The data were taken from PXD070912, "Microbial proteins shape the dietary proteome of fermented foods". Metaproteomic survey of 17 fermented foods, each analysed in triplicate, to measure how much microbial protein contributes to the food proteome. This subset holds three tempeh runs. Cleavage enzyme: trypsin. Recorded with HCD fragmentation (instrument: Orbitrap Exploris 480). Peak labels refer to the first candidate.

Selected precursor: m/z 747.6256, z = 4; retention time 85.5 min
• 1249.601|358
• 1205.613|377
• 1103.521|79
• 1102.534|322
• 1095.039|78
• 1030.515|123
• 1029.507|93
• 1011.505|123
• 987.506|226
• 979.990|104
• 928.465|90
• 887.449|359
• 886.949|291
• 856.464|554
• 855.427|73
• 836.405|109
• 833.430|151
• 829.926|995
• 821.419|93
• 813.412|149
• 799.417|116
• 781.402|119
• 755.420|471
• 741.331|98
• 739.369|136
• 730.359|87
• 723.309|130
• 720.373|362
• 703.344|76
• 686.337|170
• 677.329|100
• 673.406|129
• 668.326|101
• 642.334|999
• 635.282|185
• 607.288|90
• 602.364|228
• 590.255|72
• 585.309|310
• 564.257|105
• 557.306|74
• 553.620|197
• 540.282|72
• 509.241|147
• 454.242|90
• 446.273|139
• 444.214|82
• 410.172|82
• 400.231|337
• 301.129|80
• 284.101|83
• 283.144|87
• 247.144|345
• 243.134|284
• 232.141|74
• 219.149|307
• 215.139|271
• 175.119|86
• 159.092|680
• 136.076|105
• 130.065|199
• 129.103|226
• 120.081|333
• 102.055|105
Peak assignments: 175.119 (y1), 446.273 (y4), 602.364 (y6), 673.406 (y7), 833.430 (y8), 1205.613 (y11), 781.402 (y14++), 829.926 (y15++), 553.620 (y15+++), 886.949 (y16++), 979.990 (y17++), 1030.515 (y18++), 1095.039 (y19++), 730.359 (y19+++), 243.134 (b2), 686.337 (b7), 799.417 (b8), 928.465 (b9), 1029.507 (b10), 821.419 (y15-NH3++), 668.326 (b7-H2O), 1011.505 (b10-H2O), 215.139 (a2), 301.129 (WN internal), 454.242 (PNNK internal), 102.055 (E immonium), 120.081 (F immonium), 159.092 (W immonium), 887.449 (y16++ 13C)
Proposed peptides:
  IESEGGLIETWNPNNKPFQC(cam)AGVALSR (confidence 99%)
PTMs: carbamidomethylation on C20 | Elemental formula: C130H203N37O42S | Mass error: +4.2 ppm | Matched intensity: 46% | Backbone bonds with an ion: 14 of 26 | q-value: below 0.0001 | Neutral mass: 2986.473 Da